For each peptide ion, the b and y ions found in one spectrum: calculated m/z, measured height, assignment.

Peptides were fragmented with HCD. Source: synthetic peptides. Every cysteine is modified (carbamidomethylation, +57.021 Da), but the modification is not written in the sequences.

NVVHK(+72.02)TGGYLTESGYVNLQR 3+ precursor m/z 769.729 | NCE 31
175.119	89	y1
214.119	14	b2
303.178	24	y2
313.187	7	b3
396.722	3	y6(2+)
416.262	13	y3
433.230	8	b8(2+)
450.246	4	b4
468.749	2	y8(2+)
514.762	5	b9(2+)
530.305	54	y4
533.270	87	y9(2+)
571.304	8	b10(2+)
621.828	23	b11(2+)
629.373	26	y5
640.336	20	y11(2+)
650.362	17	b5
686.349	30	b12(2+)
729.865	5	b13(2+)
750.378	19	y13(2+)
751.410	30	b6
792.436	37	y6
808.431	9	b7
829.413	5	y15(2+)
849.458	86	y7
865.453	40	b8
936.490	100	y8
1003.005	4	b18(2+)
1028.516	49	b9
1065.532	33	y9
1141.600	25	b10
1166.580	38	y10
1242.648	2	b11
1371.690	4	b12
1458.722	2	b13
1857.934	4	y16

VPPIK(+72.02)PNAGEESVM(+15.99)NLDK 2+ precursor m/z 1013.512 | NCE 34
147.113	42	y1
197.128	100	b2
262.140	39	y2
294.181	66	b3
375.224	24	y3
407.265	31	b4
607.381	95	b5
636.302	17	y5
822.403	26	y7
963.977	54	y17(2+)
1291.653	34	b12
1419.642	98	y13
1829.895	21	y16

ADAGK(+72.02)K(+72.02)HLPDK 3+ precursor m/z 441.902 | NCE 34
147.113	33	y1
187.071	39	b2
258.108	2	b3
258.127	1	b5(2+)
262.140	26	y2
305.171	1	y5(2+)
359.193	100	y3
405.229	3	y6(2+)
472.277	28	y4
483.256	1	b8(2+)
505.287	8	y7(2+)
533.798	29	y8(2+)
569.317	17	y9(2+)
609.336	14	y5
626.830	7	y10(2+)
809.452	20	y6
1009.568	4	y7
1066.589	7	y8

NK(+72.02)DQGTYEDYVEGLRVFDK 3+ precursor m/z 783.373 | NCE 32
147.113	100	y1
262.140	40	y2
315.166	88	b2
409.208	19	y3
417.745	2	y7(2+)
430.193	39	b3
482.267	3	y8(2+)
508.277	12	y4
531.801	3	y9(2+)
558.252	10	b4
613.332	4	y10(2+)
664.378	20	y5
716.321	2	b6
777.462	4	y6
816.899	18	y13(2+)
834.483	65	y7
867.423	11	y14(2+)
895.933	48	y15(2+)
959.963	7	y16(2+)
963.526	61	y8
1017.476	97	y17(2+)
1043.990	21	b17(2+)
1062.594	20	y9
1101.503	20	b18(2+)
1117.534	10	y18(2+)
1225.658	17	y10
1340.684	18	y11
1469.727	21	y12
1632.790	2	y13